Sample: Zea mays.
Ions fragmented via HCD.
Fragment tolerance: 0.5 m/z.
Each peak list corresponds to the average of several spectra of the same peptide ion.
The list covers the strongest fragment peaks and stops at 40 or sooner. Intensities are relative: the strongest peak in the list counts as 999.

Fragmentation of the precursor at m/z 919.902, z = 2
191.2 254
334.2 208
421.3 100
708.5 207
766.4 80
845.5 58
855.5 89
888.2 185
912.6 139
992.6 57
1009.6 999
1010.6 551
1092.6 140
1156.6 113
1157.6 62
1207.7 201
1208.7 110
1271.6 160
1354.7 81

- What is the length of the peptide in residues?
  16 residues.

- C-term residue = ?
  Lysine [K].

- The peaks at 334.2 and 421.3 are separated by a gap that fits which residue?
  The peaks are 87.1 apart, matching serine (S) with residue mass 87.0.

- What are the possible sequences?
  FADSFDM[Oxidation]PGFTLESMK
Est. probability: 99%
Competing matches: none found

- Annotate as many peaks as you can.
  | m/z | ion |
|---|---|
| 708.5 | y6 |
| 855.5 | y7 |
| 912.6 | y8 |
| 1009.6 | y9 |
| 1156.6 | y10 |
| 1271.6 | y11 |
| 334.2 | b3 |
| 421.3 | b4 |
| 992.6 | y9-NH3 |
| 191.2 | a2 |
| 1010.6 | y9 isotope |
| 1157.6 | y10 isotope |